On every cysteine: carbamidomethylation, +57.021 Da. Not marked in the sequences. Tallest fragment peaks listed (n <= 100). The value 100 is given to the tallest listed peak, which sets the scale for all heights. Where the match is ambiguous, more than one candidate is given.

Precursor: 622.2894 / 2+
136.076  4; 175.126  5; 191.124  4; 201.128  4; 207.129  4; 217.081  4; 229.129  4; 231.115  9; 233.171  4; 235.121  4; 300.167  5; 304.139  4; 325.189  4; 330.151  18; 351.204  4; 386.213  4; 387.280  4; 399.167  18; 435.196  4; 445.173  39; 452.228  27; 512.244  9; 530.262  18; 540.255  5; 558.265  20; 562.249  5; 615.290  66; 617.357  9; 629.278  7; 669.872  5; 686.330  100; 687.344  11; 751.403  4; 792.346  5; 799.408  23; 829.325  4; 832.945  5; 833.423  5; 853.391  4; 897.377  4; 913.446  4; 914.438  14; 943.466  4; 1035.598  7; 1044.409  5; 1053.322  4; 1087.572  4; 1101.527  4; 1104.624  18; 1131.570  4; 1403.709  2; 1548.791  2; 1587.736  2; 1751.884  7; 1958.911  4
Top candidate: [Gln->pyro-Glu]-QFADIAYNYR
Estimated confidence: 99%
Mods: cyclisation to pyroglutamate on the N-terminus; Chemical formula: C58H78N14O17; Share of listed intensity explained: 59%; Backbone bonds with an ion: 5 of 9; Order not shown by the fragments: Q1-A3, N8-R10
Marked peaks:
y3 +NYR	452.228
y4 +Y	615.290
y5 +A	686.330
y6 +I	799.408
y7 +D	914.438
b4	445.173
b5 +I	558.265
b7 +AY	792.346
y3-NH3	435.196
b5-H2O	540.255
a2	231.115
a5	530.262
immonium Y	136.076

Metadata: Protease used: trypsin.